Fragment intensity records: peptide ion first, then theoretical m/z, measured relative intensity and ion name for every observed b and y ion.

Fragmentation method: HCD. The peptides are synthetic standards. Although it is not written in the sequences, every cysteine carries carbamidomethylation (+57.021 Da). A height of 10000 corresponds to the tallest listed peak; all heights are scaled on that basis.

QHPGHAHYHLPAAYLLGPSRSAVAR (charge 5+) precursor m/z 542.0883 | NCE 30
m/z: 175.119; rel_int: 923; id: y1
m/z: 266.125; rel_int: 487; id: b2
m/z: 281.831; rel_int: 302; id: y8^3
m/z: 345.224; rel_int: 128; id: y3
m/z: 420.199; rel_int: 231; id: b4
m/z: 422.243; rel_int: 1893; id: y8^2
m/z: 449.555; rel_int: 159; id: b12^3
m/z: 450.754; rel_int: 8423; id: y9^2
m/z: 473.234; rel_int: 290; id: b13^3
m/z: 507.296; rel_int: 10000; id: y10^2
m/z: 510.291; rel_int: 1212; id: y15^3
m/z: 533.242; rel_int: 611; id: b9^2
m/z: 563.838; rel_int: 3604; id: y11^2
m/z: 589.784; rel_int: 990; id: b10^2
m/z: 638.310; rel_int: 154; id: b11^2
m/z: 645.370; rel_int: 1794; id: y12^2
m/z: 654.336; rel_int: 136; id: b18^3
m/z: 673.829; rel_int: 296; id: b12^2
m/z: 680.888; rel_int: 1754; id: y13^2
m/z: 709.347; rel_int: 1292; id: b13^2
m/z: 716.407; rel_int: 1038; id: y14^2
m/z: 764.933; rel_int: 1676; id: y15^2
m/z: 790.879; rel_int: 887; id: b14^2
m/z: 847.421; rel_int: 262; id: b15^2
m/z: 1178.560; rel_int: 109; id: b10

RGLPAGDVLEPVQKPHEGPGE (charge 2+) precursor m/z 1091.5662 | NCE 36
m/z: 214.130; rel_int: 322; id: b2
m/z: 302.135; rel_int: 2028; id: y3
m/z: 327.214; rel_int: 1132; id: b3
m/z: 359.156; rel_int: 1089; id: y4
m/z: 488.199; rel_int: 1127; id: y5
m/z: 495.304; rel_int: 441; id: b5
m/z: 552.325; rel_int: 479; id: b6
m/z: 553.304; rel_int: 478; id: b11^2
m/z: 625.258; rel_int: 2776; id: y6
m/z: 667.352; rel_int: 8979; id: b7
m/z: 722.310; rel_int: 10000; id: y7
m/z: 766.421; rel_int: 1436; id: b8
m/z: 779.441; rel_int: 633; id: b15^2
m/z: 847.970; rel_int: 815; id: b16^2
m/z: 850.405; rel_int: 1284; id: y8
m/z: 879.505; rel_int: 1462; id: b9
m/z: 912.492; rel_int: 746; id: b17^2
m/z: 941.003; rel_int: 517; id: b18^2
m/z: 1008.547; rel_int: 8022; id: b10
m/z: 1105.600; rel_int: 316; id: b11
m/z: 1174.585; rel_int: 1263; id: y11
m/z: 1204.668; rel_int: 1863; id: b12
m/z: 1332.727; rel_int: 3936; id: b13
m/z: 1460.822; rel_int: 5620; id: b14
m/z: 1515.780; rel_int: 385; id: y14

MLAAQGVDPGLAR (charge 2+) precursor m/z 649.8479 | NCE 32
m/z: 175.119; rel_int: 380; id: y1
m/z: 245.132; rel_int: 2996; id: b2
m/z: 246.156; rel_int: 257; id: y2
m/z: 314.674; rel_int: 40; id: y6^2
m/z: 316.169; rel_int: 3042; id: b3
m/z: 387.206; rel_int: 570; id: b4
m/z: 416.262; rel_int: 110; id: y4
m/z: 456.749; rel_int: 189; id: y9^2
m/z: 492.267; rel_int: 59; id: y10^2
m/z: 513.314; rel_int: 10000; id: y5
m/z: 515.265; rel_int: 168; id: b5
m/z: 527.786; rel_int: 22; id: y11^2
m/z: 572.286; rel_int: 122; id: b6
m/z: 584.328; rel_int: 35; id: y12^2
m/z: 628.341; rel_int: 1015; id: y6
m/z: 671.354; rel_int: 27; id: b7
m/z: 727.410; rel_int: 421; id: y7
m/z: 784.431; rel_int: 3162; id: y8
m/z: 786.381; rel_int: 42; id: b8
m/z: 912.490; rel_int: 1385; id: y9
m/z: 940.456; rel_int: 24; id: b10
m/z: 983.527; rel_int: 1240; id: y10
m/z: 1054.564; rel_int: 1400; id: y11
m/z: 1167.648; rel_int: 76; id: y12

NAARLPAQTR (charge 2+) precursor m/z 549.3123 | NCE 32
m/z: 175.119; rel_int: 10000; id: y1
m/z: 186.087; rel_int: 3955; id: b2
m/z: 413.226; rel_int: 2490; id: b4
m/z: 572.315; rel_int: 7739; id: y5
m/z: 685.399; rel_int: 5635; id: y6
m/z: 694.399; rel_int: 2242; id: b7
m/z: 822.458; rel_int: 3369; id: b8
m/z: 923.506; rel_int: 2517; id: b9

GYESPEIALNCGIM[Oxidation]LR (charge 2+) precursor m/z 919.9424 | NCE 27
m/z: 175.119; rel_int: 969; id: y1
m/z: 221.092; rel_int: 3904; id: b2
m/z: 288.203; rel_int: 832; id: y2
m/z: 350.135; rel_int: 2028; id: b3
m/z: 435.238; rel_int: 1837; id: y3
m/z: 437.167; rel_int: 1775; id: b4
m/z: 496.754; rel_int: 100; id: y8^2
m/z: 532.273; rel_int: 186; id: y9^2
m/z: 534.219; rel_int: 297; id: b5
m/z: 548.323; rel_int: 452; id: y4
m/z: 588.815; rel_int: 271; id: y10^2
m/z: 605.344; rel_int: 1924; id: y5
m/z: 663.262; rel_int: 1134; id: b6
m/z: 701.863; rel_int: 9951; id: y12^2
m/z: 745.379; rel_int: 2529; id: y13^2
m/z: 765.375; rel_int: 2710; id: y6
m/z: 776.346; rel_int: 2068; id: b7
m/z: 809.900; rel_int: 260; id: y14^2
m/z: 847.383; rel_int: 1580; id: b8
m/z: 879.418; rel_int: 6030; id: y7
m/z: 960.467; rel_int: 886; id: b9
m/z: 992.502; rel_int: 6084; id: y8
m/z: 1063.539; rel_int: 10000; id: y9
m/z: 1074.510; rel_int: 409; id: b10
m/z: 1176.623; rel_int: 2683; id: y10
m/z: 1234.541; rel_int: 191; id: b11
m/z: 1291.562; rel_int: 121; id: b12
m/z: 1305.665; rel_int: 873; id: y11
m/z: 1402.718; rel_int: 6709; id: y12
m/z: 1404.646; rel_int: 112; id: b13
m/z: 1489.750; rel_int: 1185; id: y13
m/z: 1618.793; rel_int: 110; id: y14
m/z: 1664.766; rel_int: 110; id: b15

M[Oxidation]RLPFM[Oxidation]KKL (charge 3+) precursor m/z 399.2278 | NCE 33
m/z: 132.102; rel_int: 762; id: y1
m/z: 152.576; rel_int: 215; id: b2^2
m/z: 194.650; rel_int: 45; id: y3^2
m/z: 209.118; rel_int: 614; id: b3^2
m/z: 257.644; rel_int: 245; id: b4^2
m/z: 260.197; rel_int: 2344; id: y2
m/z: 268.167; rel_int: 88; id: y4^2
m/z: 304.144; rel_int: 2727; id: b2
m/z: 388.292; rel_int: 1379; id: y3
m/z: 390.228; rel_int: 696; id: y6^2
m/z: 417.228; rel_int: 10000; id: b3
m/z: 446.770; rel_int: 78; id: y7^2
m/z: 514.281; rel_int: 63; id: b4
m/z: 524.820; rel_int: 105; id: y8^2
m/z: 532.791; rel_int: 109; id: b8^2
m/z: 535.327; rel_int: 1212; id: y4
m/z: 661.349; rel_int: 1035; id: b5
m/z: 682.396; rel_int: 570; id: y5
m/z: 779.448; rel_int: 177; id: y6

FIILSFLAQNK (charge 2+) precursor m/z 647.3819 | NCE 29
m/z: 147.113; rel_int: 1881; id: y1
m/z: 261.156; rel_int: 10000; id: y2
m/z: 261.160; rel_int: 10000; id: b2
m/z: 374.244; rel_int: 4062; id: b3
m/z: 389.214; rel_int: 1064; id: y3
m/z: 460.251; rel_int: 2399; id: y4
m/z: 487.328; rel_int: 808; id: b4
m/z: 573.336; rel_int: 1813; id: y5
m/z: 720.404; rel_int: 2256; id: y6
m/z: 807.436; rel_int: 7383; id: y7
m/z: 920.520; rel_int: 5210; id: y8
m/z: 1033.604; rel_int: 5776; id: y9
m/z: 1033.608; rel_int: 5776; id: b9

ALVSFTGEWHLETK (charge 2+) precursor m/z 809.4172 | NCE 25
m/z: 147.113; rel_int: 1294; id: y1
m/z: 185.128; rel_int: 4849; id: b2
m/z: 248.160; rel_int: 3093; id: y2
m/z: 284.197; rel_int: 2375; id: b3
m/z: 371.229; rel_int: 1754; id: b4
m/z: 377.203; rel_int: 1843; id: y3
m/z: 490.287; rel_int: 2239; id: y4
m/z: 518.297; rel_int: 1167; id: b5
m/z: 550.772; rel_int: 743; id: y9^2
m/z: 619.345; rel_int: 928; id: b6
m/z: 624.306; rel_int: 925; id: y10^2
m/z: 627.346; rel_int: 2294; id: y5
m/z: 667.822; rel_int: 7861; id: y11^2
m/z: 717.357; rel_int: 10000; id: y12^2
m/z: 773.899; rel_int: 795; id: y13^2
m/z: 805.409; rel_int: 448; id: b8
m/z: 813.425; rel_int: 2203; id: y6
m/z: 942.468; rel_int: 821; id: y7
m/z: 991.488; rel_int: 385; id: b9
m/z: 999.489; rel_int: 6265; id: y8
m/z: 1100.537; rel_int: 7642; id: y9
m/z: 1128.547; rel_int: 1379; id: b10
m/z: 1241.631; rel_int: 1125; id: b11
m/z: 1247.605; rel_int: 3179; id: y10
m/z: 1334.638; rel_int: 6523; id: y11
m/z: 1370.674; rel_int: 1677; id: b12
m/z: 1433.706; rel_int: 1520; id: y12

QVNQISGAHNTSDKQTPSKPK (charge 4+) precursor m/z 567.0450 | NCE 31
m/z: 147.113; rel_int: 1556; id: y1
m/z: 228.134; rel_int: 2568; id: b2
m/z: 244.166; rel_int: 4651; id: y2
m/z: 278.676; rel_int: 1713; id: y5^2
m/z: 342.177; rel_int: 3279; id: b3
m/z: 457.277; rel_int: 1087; id: y8^2
m/z: 525.260; rel_int: 1804; id: b10^2
m/z: 532.609; rel_int: 1262; id: y15^3
m/z: 556.345; rel_int: 10000; id: y5
m/z: 561.620; rel_int: 9341; id: y16^3
m/z: 599.315; rel_int: 3887; id: y17^3
m/z: 657.393; rel_int: 5195; id: y6
m/z: 665.852; rel_int: 1991; id: y12^2
m/z: 674.672; rel_int: 2888; id: b19^3
m/z: 676.813; rel_int: 1647; id: b13^2
m/z: 680.015; rel_int: 2620; id: y19^3
m/z: 734.381; rel_int: 1898; id: y13^2
m/z: 785.452; rel_int: 1190; id: y7
m/z: 798.410; rel_int: 2477; id: b8
m/z: 841.926; rel_int: 8296; id: y16^2
m/z: 898.469; rel_int: 4771; id: y17^2

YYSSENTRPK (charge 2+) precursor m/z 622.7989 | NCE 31
m/z: 147.113; rel_int: 61; id: y1
m/z: 244.166; rel_int: 787; id: y2
m/z: 327.134; rel_int: 1874; id: b2
m/z: 400.267; rel_int: 276; id: y3
m/z: 414.166; rel_int: 520; id: b3
m/z: 416.220; rel_int: 346; id: y7^2
m/z: 459.736; rel_int: 1669; id: y8^2
m/z: 501.314; rel_int: 477; id: y4
m/z: 541.267; rel_int: 1710; id: y9^2
m/z: 615.357; rel_int: 1351; id: y5
m/z: 744.400; rel_int: 969; id: y6
m/z: 831.432; rel_int: 2180; id: y7
m/z: 918.464; rel_int: 10000; id: y8
m/z: 1001.432; rel_int: 590; id: b8
m/z: 1081.527; rel_int: 1230; id: y9

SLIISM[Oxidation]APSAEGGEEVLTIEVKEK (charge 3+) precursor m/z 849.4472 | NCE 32
m/z: 147.113; rel_int: 830; id: y1
m/z: 201.123; rel_int: 8491; id: b2
m/z: 276.155; rel_int: 916; id: y2
m/z: 314.207; rel_int: 6777; id: b3
m/z: 404.250; rel_int: 1903; id: y3
m/z: 503.319; rel_int: 1449; id: y4
m/z: 632.361; rel_int: 2651; id: y5
m/z: 745.445; rel_int: 1553; id: y6
m/z: 815.930; rel_int: 601; id: y15^2
m/z: 846.493; rel_int: 3140; id: y7
m/z: 859.446; rel_int: 682; id: y16^2
m/z: 907.973; rel_int: 10000; id: y17^2
m/z: 943.491; rel_int: 4402; id: y18^2
m/z: 959.577; rel_int: 3188; id: y8
m/z: 1017.009; rel_int: 949; id: y19^2
m/z: 1058.646; rel_int: 1473; id: y9
m/z: 1060.525; rel_int: 1350; id: y20^2
m/z: 1117.067; rel_int: 1021; id: y21^2
m/z: 1173.582; rel_int: 756; id: b12
m/z: 1187.688; rel_int: 1064; id: y10
m/z: 1373.752; rel_int: 1055; id: y12
m/z: 1430.774; rel_int: 3127; id: y13
m/z: 1559.816; rel_int: 852; id: y14
m/z: 1717.885; rel_int: 777; id: y16
m/z: 1814.938; rel_int: 1106; id: y17

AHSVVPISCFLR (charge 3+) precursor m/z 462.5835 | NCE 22
m/z: 175.119; rel_int: 272; id: y1
m/z: 209.103; rel_int: 335; id: b2
m/z: 218.139; rel_int: 58; id: y3^2
m/z: 247.640; rel_int: 184; id: b5^2
m/z: 288.203; rel_int: 470; id: y2
m/z: 296.166; rel_int: 6064; id: b6^2
m/z: 298.155; rel_int: 467; id: y4^2
m/z: 341.671; rel_int: 1670; id: y5^2
m/z: 352.708; rel_int: 381; id: b7^2
m/z: 395.204; rel_int: 915; id: b4
m/z: 396.224; rel_int: 557; id: b8^2
m/z: 435.271; rel_int: 1611; id: y3
m/z: 446.739; rel_int: 2803; id: y7^2
m/z: 494.272; rel_int: 7197; id: b5
m/z: 496.273; rel_int: 70; id: y8^2
m/z: 591.325; rel_int: 1244; id: b6
m/z: 595.302; rel_int: 2122; id: y4
m/z: 606.316; rel_int: 260; id: b11^2
m/z: 682.334; rel_int: 10000; id: y5
m/z: 704.409; rel_int: 1288; id: b7
m/z: 791.441; rel_int: 167; id: b8
m/z: 795.418; rel_int: 856; id: y6
m/z: 892.471; rel_int: 555; id: y7

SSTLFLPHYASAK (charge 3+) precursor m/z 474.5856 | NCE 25
m/z: 147.113; rel_int: 950; id: y1
m/z: 175.071; rel_int: 3411; id: b2
m/z: 276.119; rel_int: 478; id: b3
m/z: 338.674; rel_int: 919; id: y6^2
m/z: 376.219; rel_int: 369; id: y4
m/z: 387.201; rel_int: 7168; id: y7^2
m/z: 389.203; rel_int: 282; id: b4
m/z: 443.743; rel_int: 3054; id: y8^2
m/z: 517.277; rel_int: 10000; id: y9^2
m/z: 539.282; rel_int: 1145; id: y5
m/z: 573.819; rel_int: 6445; id: y10^2
m/z: 624.343; rel_int: 4746; id: y11^2
m/z: 667.859; rel_int: 688; id: y12^2
m/z: 773.394; rel_int: 8071; id: y7
m/z: 886.478; rel_int: 1107; id: y8
m/z: 1033.547; rel_int: 1696; id: y9